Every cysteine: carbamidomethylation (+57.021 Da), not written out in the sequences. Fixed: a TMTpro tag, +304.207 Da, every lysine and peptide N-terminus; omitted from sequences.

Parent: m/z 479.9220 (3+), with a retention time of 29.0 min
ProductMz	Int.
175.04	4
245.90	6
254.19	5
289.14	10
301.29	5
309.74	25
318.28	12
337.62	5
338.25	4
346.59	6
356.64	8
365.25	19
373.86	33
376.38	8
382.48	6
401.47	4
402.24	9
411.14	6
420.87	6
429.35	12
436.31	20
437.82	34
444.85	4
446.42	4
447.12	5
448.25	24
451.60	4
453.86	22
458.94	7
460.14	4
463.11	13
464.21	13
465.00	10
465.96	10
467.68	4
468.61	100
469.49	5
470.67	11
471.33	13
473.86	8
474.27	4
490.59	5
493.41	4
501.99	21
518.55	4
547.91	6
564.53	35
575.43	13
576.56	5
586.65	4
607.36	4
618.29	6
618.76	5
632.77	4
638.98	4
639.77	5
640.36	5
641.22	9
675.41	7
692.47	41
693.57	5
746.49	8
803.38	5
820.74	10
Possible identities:
1. ANQQQQFNR (prob. 0.99)
PTMs: only the fixed ones | Chemical formula: C54[13C]7H97N19[15N]2O19 | Calculated mass: 1436.7445 Da | Share of listed intensity explained: 33% | Cleavages seen: 6 of 8 | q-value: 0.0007 | Protein: Spectrin alpha chain, non-erythrocytic 1 (Sptan1, P16546) | Protein's organism: Mus musculus | Peptide ends: one end was not made by the enzyme | Residues the ladder does not order: N2-Q3, N8-R9
Labelled peaks: 289.14 is y2, 373.86 is b4²⁺, 376.38 is b1, 436.31 is y3, 437.82 is b5²⁺, 501.99 is b6²⁺, 564.53 is y4, 575.43 is b7²⁺, 692.47 is y5, 693.57 is y5 isotope, 746.49 is b4, 820.74 is y6

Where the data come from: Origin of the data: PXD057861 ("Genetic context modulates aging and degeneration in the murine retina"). Sample organism: Mus musculus. Recorded for this sample: material: retina; mixed conditions: nine mouse strains at 4, 12 and 18 months, both sexes, plus pooled carrier channel. Proteins were subjected to digestion with trypsin. How were the spectra acquired? On Orbitrap Eclipse, using CID. Fragment masses are of low resolution, good to about 0.5 m/z.